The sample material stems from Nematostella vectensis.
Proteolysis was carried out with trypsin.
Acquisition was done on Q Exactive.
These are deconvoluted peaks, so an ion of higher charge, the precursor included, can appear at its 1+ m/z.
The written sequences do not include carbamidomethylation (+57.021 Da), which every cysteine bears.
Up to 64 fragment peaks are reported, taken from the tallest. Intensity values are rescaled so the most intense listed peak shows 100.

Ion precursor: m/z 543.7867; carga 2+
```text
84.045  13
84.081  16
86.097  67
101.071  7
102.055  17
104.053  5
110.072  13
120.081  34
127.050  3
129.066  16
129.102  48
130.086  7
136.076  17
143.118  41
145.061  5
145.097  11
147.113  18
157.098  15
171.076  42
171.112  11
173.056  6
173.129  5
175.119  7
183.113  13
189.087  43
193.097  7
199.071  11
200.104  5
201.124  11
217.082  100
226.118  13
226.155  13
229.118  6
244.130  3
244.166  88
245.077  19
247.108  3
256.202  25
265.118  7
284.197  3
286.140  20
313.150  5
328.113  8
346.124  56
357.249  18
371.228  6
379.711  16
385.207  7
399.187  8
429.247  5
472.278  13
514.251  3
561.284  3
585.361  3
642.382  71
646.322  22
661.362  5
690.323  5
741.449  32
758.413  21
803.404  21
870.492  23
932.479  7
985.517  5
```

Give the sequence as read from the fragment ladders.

Precursor (2+) at m/z 543.7867: neutral mass 1085.559 Da.

y ions: C-terminus first, starting mass water plus a proton (19.018):
y1 147.113: +128.095 = K
y2 244.166: +97.053 = P
y3 357.249: +113.083 = L/I
y4 472.278: +115.029 = D
y5 585.361: +113.083 = L/I
y6 642.382: +57.021 = G
y7 741.449: +99.067 = V
y8 870.492: +129.043 = E
y9 985.517: +115.025 = D
From the final y ion to the whole peptide (MH+): 101.05 = T

b ladder, starting at 1.007 for a proton, read from the N-terminus:
b2 217.082: +216.075 = a gap (could be D + T, or E + S, in either order)
b3 346.124: +129.042 = E

The matched peptide is TDEVGIDLPK, calculated mass 1085.560 Da. The masses do not tell L from I, so that choice is not read from the ladders.

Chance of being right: 99%
Fragment ions:
mz,ion
84.045,immonium E-H2O
84.081,immonium K-NH3
86.097,immonium L/I
102.055,immonium E
129.102,y1-H2O
130.086,y1-NH3
143.118,internal GI-CO
147.113,y1
157.098,internal VG
171.112,internal GI
189.087,a2
199.071,b2-H2O
201.124,internal EV-CO
217.082,b2
226.155,y2-H2O
229.118,internal EV
244.166,y2
245.077,internal DE
286.140,internal EVG
328.113,b3-H2O
346.124,b3
357.249,y3
371.228,y7(2+)
385.207,internal VGID
472.278,y4
585.361,y5
642.382,y6
741.449,y7
870.492,y8
985.517,y9